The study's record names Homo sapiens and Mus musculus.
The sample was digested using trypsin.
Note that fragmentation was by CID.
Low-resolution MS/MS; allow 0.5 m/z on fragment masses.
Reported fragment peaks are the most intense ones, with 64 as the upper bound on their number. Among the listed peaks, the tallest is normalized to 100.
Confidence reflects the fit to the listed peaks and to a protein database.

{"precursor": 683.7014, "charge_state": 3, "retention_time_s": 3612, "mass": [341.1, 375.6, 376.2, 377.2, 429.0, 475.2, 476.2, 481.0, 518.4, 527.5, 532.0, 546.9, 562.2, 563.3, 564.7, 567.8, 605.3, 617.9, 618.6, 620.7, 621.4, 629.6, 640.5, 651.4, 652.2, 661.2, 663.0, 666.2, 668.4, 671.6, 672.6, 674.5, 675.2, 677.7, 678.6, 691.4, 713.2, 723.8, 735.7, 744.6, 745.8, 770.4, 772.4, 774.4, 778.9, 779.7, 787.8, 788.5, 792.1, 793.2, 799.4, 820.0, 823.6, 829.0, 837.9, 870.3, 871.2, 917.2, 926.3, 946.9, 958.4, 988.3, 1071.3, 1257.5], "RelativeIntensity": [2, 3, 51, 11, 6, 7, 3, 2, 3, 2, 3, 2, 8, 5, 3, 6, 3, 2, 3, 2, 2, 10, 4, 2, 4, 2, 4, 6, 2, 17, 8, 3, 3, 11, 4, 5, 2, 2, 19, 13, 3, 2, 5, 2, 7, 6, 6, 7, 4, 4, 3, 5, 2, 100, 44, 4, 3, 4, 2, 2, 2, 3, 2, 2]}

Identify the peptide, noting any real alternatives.
[TMT6plex]-AASSPNLSNGETESVK[TMT6plex]
Posterior probability: 99%

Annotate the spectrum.
y1 (376.2) | y2 (475.2) | y3 (562.2) | y4 (691.4) | b7 (870.3) | b10²⁺ (564.7) | b11 (1257.5) | b11²⁺ (629.6) | b13²⁺ (744.6) | b15²⁺ (837.9) | y5-H2O (774.4) | b13-H2O²⁺ or b13-NH3²⁺ (735.7) | p-H2O³⁺ (677.7) | y1 M+1 (377.2) | y2 M+1 (476.2)